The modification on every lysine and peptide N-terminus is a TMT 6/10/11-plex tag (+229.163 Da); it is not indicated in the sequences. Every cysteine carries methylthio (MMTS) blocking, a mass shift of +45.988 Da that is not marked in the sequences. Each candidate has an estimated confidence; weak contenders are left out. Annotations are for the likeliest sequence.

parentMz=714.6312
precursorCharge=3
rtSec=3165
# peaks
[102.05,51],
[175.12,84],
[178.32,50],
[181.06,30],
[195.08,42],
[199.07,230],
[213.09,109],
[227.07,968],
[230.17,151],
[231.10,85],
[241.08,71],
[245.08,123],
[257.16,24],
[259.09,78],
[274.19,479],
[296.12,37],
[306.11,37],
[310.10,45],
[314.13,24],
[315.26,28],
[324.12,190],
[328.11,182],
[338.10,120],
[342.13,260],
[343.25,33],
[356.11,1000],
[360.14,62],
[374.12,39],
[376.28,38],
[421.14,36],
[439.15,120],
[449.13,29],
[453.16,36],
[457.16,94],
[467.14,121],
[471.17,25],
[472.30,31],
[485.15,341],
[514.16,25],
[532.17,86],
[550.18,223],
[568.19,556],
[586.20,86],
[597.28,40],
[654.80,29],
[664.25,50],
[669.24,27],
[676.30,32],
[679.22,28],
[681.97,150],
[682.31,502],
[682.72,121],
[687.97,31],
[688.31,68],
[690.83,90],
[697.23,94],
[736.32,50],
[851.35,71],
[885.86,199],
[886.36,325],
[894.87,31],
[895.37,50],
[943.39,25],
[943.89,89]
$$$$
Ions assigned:
102.05: imm E
175.12: y1
230.17: whole tag
257.16: y2-17
274.19: y2
315.26: a1
343.25: b1
472.30: b2
597.28: y9-98^2
654.80: y10-98^2
664.25: y6-98
681.97: prec-98^3
690.83: b8^2
736.32: b4
851.35: b5
885.86: b12-98^2
886.36: b12-98^2 M+1
Match: IECDDKGDGS(+79.97)CDVR
Certainty: 99%
Could also be: none
Theoretical neutral mass: 2140.8704 Da; Bonds covered: 7 of 13; Precursor neutral mass: 2140.872 Da; Residues whose order the peaks leave open: C3-D4, K6-D8, G9-D12

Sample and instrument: This one is from Mus musculus. Sample details: strain: C57BL/6J; material: quadriceps muscle; extract: TiO2 phosphopeptide enrichment (acetyl-lysine flow-through); sex: female; mixed groups: young, aged, aged + Corylin, pooled reference. Protein cleavage by trypsin. For these measurements the instrument was Orbitrap Fusion Lumos.